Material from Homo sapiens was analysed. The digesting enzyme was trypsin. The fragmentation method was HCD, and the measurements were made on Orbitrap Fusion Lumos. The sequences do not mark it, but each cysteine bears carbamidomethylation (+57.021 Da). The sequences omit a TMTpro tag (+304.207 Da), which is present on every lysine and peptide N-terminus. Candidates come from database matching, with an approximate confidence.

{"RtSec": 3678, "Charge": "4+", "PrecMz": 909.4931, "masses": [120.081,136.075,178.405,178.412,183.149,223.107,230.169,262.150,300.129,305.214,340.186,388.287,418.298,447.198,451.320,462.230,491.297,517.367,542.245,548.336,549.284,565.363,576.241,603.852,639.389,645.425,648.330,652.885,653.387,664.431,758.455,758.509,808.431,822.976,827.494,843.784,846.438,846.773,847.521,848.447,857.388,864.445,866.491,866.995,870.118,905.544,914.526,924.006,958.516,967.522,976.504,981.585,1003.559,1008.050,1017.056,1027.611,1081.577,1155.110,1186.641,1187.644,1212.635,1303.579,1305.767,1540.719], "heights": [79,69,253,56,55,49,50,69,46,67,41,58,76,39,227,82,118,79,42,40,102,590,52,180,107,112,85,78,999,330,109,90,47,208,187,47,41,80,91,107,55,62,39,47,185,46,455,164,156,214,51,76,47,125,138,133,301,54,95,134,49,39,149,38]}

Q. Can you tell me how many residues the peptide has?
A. The peptide has 24 residues.

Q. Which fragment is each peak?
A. [(451.320, "y1"), (565.363, "y2"), (664.431, "y3"), (827.494, "y4"), (914.526, "y5"), (1027.611, "y6"), (549.284, "b2"), (981.585, "b3"), (491.297, "b3(2+)"), (603.852, "b5(2+)"), (1305.767, "b6"), (653.387, "b6(2+)"), (758.455, "b8(2+)"), (822.976, "b9(2+)"), (866.491, "b10(2+)"), (924.006, "b11(2+)"), (967.522, "b12(2+)"), (1017.056, "b13(2+)"), (1081.577, "b14(2+)"), (1155.110, "b15(2+)"), (548.336, "y2-NH3"), (958.516, "b12-H2O(2+)"), (1008.050, "b13-H2O(2+)"), (300.129, "int NNA"), (340.186, "int PLE"), (447.198, "int FNNA"), (542.245, "int PLESD"), (120.081, "imm(F)"), (136.075, "imm(Y)"), (305.214, "whole tag"), (866.995, "b10(2+) 13C")]

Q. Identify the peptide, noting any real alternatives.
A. EDKPQVPLESDSVEFNNAISYVNK
Assignment confidence: very strong, 99%
Competing matches: none
Looks chimeric with: IVQLM(ox)QDDDCPLQSLSVAESR (3+), giving y2 262.150, y4 462.230, b2 517.367, b3 645.425, y6 648.330, b4 758.509, y8 848.447, b5 905.544, y9 976.504, y11 1186.641